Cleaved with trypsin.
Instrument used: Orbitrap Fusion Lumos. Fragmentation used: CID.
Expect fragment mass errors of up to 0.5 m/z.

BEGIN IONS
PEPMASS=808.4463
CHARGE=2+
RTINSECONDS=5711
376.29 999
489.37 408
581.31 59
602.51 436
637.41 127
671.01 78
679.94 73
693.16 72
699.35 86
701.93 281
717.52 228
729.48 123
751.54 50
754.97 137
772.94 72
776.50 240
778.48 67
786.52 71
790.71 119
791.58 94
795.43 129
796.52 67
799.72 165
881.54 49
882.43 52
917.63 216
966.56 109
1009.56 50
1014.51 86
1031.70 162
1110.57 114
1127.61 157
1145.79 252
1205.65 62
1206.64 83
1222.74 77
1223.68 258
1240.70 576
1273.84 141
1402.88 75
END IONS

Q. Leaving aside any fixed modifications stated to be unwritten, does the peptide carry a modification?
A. Yes, this peptide has a TMT 6/10/11-plex tag on K12.

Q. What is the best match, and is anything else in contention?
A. NVEQNNLSDLIK[+229.1629]
Estimated probability: 99%
Could also be: none

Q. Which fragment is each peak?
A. 376.29 (y1), 489.37 (y2), 602.51 (y3), 637.41 (y9++), 693.16 (y10-H2O++), 699.35 (b6), 701.93 (y10++), 717.52 (y4), 751.54 (y11++), 786.52 (y5-H2O), 795.43 (b7-NH3), 796.52 (b7-NH3 13C), 799.72 (prec-H2O++), 881.54 (b8-H2O), 882.43 (b8-NH3), 917.63 (y6), 1014.51 (b9), 1031.70 (y7), 1110.57 (b10-NH3), 1127.61 (b10), 1145.79 (y8), 1222.74 (b11-H2O), 1223.68 (b11-NH3), 1240.70 (b11), 1273.84 (y9), 1402.88 (y10)